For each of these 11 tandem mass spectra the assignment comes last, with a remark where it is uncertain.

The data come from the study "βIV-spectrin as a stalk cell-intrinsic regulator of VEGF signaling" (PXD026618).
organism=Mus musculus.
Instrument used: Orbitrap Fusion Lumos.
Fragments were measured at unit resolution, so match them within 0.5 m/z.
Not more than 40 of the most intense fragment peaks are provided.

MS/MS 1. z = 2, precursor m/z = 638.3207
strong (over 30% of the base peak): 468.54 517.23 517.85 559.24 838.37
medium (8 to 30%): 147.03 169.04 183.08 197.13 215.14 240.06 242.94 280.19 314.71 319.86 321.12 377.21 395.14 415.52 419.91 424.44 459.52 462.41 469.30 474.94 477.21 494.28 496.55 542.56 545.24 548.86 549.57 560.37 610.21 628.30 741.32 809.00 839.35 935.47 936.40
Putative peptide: ELPPLS[+79.9663]PSLSR
Reliability: near certain, 99%
Elemental formula: C53H91N14O20P; Precursor error: -0.3 ppm; From protein: Pleckstrin homology-like domain family B member 1 (Phldb1, Q6PDH0); Taxon: Mus musculus; Order taken from the database: E1-L2, P3-S6, S8-R11
Fragment assignments: 468.54 is y8++ or y9-H3PO4++, 517.23 is y9++, 559.24 is y5, 838.37 is y8-H3PO4, 215.14 is a2, 935.47 is y9-H3PO4, 560.37 is y5 isotope, 628.30 is y6-H3PO4, 741.32 is y7-H3PO4, 242.94 is b2, 314.71 is y6-H3PO4++, 280.19 is y5++, 462.41 is y4

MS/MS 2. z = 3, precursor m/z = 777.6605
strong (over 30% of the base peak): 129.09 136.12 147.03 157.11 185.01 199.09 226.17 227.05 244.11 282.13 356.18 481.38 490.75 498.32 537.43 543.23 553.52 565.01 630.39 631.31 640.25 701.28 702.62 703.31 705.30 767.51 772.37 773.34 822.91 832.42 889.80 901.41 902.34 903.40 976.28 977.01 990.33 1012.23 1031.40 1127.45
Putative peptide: unassigned

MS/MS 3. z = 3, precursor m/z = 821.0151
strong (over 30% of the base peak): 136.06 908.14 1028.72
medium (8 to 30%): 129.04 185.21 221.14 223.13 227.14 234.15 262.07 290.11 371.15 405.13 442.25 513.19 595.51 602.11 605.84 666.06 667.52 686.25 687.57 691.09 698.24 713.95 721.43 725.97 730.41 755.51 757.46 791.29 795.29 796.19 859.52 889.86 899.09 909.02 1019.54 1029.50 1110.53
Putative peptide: GSYGS[+79.9663]DPEEEEYRQQLAAHSK
Reliability: toss-up, 60%
Other possibilities: GS[+79.9663]YGSDPEEEEYRQQLAAHSK (long shot, 35%)
The doubt is over which residue is modified.
From protein: Tight junction protein 2 (Tjp2, Q9Z0U1); Taxon: Mus musculus
Fragment assignments under the best match: 908.14 is y15++, 136.06 is immonium Y, 1028.72 is y18-H3PO4++, 605.84 is y15+++, 899.09 is y15-H2O++, 730.41 is y12++, 859.52 is y14++, 513.19 is y5, 129.04 is y1-H2O, 666.06 is y11++, 290.11 is b3-H2O, 371.15 is y3, 234.15 is y2, 795.29 is y13++, 442.25 is y4, 721.43 is y12-H2O++

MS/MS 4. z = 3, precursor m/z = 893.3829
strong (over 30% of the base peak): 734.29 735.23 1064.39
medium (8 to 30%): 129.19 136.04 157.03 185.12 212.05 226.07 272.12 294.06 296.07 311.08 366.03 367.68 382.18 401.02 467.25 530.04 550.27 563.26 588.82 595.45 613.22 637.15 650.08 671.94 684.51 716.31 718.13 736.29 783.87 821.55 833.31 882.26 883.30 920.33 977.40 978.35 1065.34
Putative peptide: SPSEESTTTTS[+79.9663]PESISGSVPSSGSSGR
Reliability: toss-up, 55%
Other possibilities: SPSEESTTTTSPES[+79.9663]ISGSVPSSGSSGR (long shot, 10%); SPSEESTTTT[+79.9663]SPESISGSVPSSGSSGR (long shot, 10%); SPSEES[+79.9663]TTTTSPESISGSVPSSGSSGR (long shot, 5%); none of these (long shot, 20%)
The doubt is over which residue is modified.
Fragment assignments under the best match: 734.29 is y8, 735.23 is y8 isotope, 1064.39 is y12, 637.15 is y7, 977.40 is y11, 1065.34 is y12 isotope, 833.31 is y9, 716.31 is y8-H2O, 401.02 is b4, 157.03 is a2 or y1-H2O, 978.35 is y11 isotope, 718.13 is b7, 185.12 is b2, 367.68 is y8++, 530.04 is b5, 550.27 is y6, 920.33 is y10 or b9, 272.12 is b3

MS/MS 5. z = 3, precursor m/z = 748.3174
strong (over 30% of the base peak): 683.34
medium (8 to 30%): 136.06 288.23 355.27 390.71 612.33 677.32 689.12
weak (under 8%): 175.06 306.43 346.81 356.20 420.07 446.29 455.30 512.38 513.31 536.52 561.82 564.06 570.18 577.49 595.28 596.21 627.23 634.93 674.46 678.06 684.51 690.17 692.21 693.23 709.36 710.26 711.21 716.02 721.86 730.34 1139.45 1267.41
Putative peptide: RLLEDS[+79.9663]ES[+79.9663]EDEAPPSRPR
Reliability: near certain, 99%
Elemental formula: C85H141N27O40P2; Precursor error: -0.0 ppm; From protein: Splicing factor YJU2 (Yju2, Q9D6J3); Taxon: Mus musculus; Order taken from the database: R1-L2, L3-E4, S6-D10, P14-P17
Fragment assignments: 683.34 is b11-H3PO4++, 355.27 is a3 or y6++, 390.71 is y7++, 136.06 is b2++, 612.33 is y5, 455.30 is y8++, 709.36 is y6, 512.38 is b4, 627.23 is b5, 175.06 is y1, 595.28 is y5-NH3

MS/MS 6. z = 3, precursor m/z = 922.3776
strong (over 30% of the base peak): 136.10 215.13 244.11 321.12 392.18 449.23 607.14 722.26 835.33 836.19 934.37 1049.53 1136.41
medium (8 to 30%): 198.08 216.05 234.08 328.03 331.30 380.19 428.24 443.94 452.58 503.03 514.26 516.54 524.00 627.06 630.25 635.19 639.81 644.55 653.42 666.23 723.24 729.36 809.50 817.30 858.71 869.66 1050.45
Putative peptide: LEHS[+79.9663]KESQES[+79.9663]ADQSDVIDSQASSK
Reliability: toss-up, 50%
Other possibilities: LEHSKES[+79.9663]QES[+79.9663]ADQSDVIDSQASSK (long shot, 30%); LEHS[+79.9663]KES[+79.9663]QESADQSDVIDSQASSK (long shot, 15%)
The doubt is over which residue is modified.
From protein: Osteopontin (Spp1, P10923); Taxon: Mus musculus
Fragment assignments under the best match: 835.33 is y8, 722.26 is y7, 1049.53 is y10, 392.18 is y4, 607.14 is y6, 321.12 is y3, 1136.41 is y11, 836.19 is y8 isotope, 215.13 is a2, 934.37 is y9, 449.23 is b4-H3PO4, 723.24 is y7 isotope, 817.30 is y8-H2O, 858.71 is b14++, 644.55 is b16+++ or b11-H3PO4++, 234.08 is y2, 380.19 is b3, 809.50 is y15++

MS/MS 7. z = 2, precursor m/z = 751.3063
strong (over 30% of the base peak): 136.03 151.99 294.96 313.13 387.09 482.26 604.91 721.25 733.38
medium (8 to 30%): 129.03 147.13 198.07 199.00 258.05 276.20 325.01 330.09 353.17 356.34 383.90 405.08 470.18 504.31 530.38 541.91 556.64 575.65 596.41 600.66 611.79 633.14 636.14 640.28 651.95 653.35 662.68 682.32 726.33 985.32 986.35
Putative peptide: unidentified

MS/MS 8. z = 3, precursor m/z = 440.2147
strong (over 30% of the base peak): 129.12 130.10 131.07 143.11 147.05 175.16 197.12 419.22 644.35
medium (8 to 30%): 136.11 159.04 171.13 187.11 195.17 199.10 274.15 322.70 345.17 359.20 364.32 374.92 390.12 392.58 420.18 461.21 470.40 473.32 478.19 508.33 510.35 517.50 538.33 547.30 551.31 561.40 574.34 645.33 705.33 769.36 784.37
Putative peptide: VAEHGT[+79.9663]PKPFR
Reliability: near certain, 99%
Elemental formula: C56H88N17O18P; Precursor error: -0.6 ppm; From protein: Rho guanine nucleotide exchange factor 12 (Arhgef12, Q8R4H2); Taxon: Mus musculus; Order taken from the database: V1-A2, H4-T6, P9-F10
Fragment assignments: 419.22 is y3, 175.16 is y1, 644.35 is y5, 143.11 is a2, 561.40 is y10-H3PO4++, 322.70 is y5++, 420.18 is y3 isotope, 784.37 is y7-H3PO4, 461.21 is y8-H3PO4++, 364.32 is y6-H3PO4++, 510.35 is y8++, 171.13 is b2, 547.30 is y4, 274.15 is y4++

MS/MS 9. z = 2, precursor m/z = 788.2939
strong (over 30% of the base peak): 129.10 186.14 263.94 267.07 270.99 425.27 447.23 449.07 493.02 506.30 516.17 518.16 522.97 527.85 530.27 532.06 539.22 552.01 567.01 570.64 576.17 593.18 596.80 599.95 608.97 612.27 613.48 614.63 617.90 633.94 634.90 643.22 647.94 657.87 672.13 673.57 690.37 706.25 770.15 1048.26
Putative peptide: GKEDSAS[+79.9663]DAEDESR
Reliability: toss-up, 50%
Other possibilities: GKEDS[+79.9663]ASDAEDESR (toss-up, 50%)
The doubt is over which residue is modified.
From protein: Cell division cycle-associated 7-like protein (Cdca7l, Q922M5); Taxon: Mus musculus
Fragment assignments under the best match: 530.27 is y9++, 608.97 is b12-H3PO4++, 186.14 is b2, 506.30 is y4, 706.25 is y6

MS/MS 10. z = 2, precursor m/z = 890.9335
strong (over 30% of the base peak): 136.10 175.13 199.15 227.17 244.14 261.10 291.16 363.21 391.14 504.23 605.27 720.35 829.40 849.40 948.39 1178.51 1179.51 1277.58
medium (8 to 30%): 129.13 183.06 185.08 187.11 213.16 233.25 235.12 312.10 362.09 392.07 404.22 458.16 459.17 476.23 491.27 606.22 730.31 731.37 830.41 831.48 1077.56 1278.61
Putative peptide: unidentified

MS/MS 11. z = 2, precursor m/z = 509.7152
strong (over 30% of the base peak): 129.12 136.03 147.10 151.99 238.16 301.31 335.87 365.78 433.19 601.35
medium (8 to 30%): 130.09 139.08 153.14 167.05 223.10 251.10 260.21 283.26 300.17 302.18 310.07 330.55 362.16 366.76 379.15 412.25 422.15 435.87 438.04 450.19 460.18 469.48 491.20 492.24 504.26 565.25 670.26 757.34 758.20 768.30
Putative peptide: YSS[+79.9663]PAAGSAK
Reliability: near certain, 99%
Elemental formula: C40H64N11O18P; Precursor error: -1.0 ppm; From protein: Retinoblastoma-like protein 1 (Rbl1, Q64701); Taxon: Mus musculus; Order taken from the database: Y1-S2, G7-A9
Fragment assignments: 335.87 is y8-H3PO4++, 601.35 is y7, 129.12 is y1-H2O, 147.10 is y1, 301.31 is y7++, 433.19 is y5, 504.26 is y6, 223.10 is a2, 379.15 is y9-H3PO4++, 362.16 is y4, 757.34 is y9-H3PO4, 768.30 is y8, 670.26 is y8-H3PO4, 251.10 is b2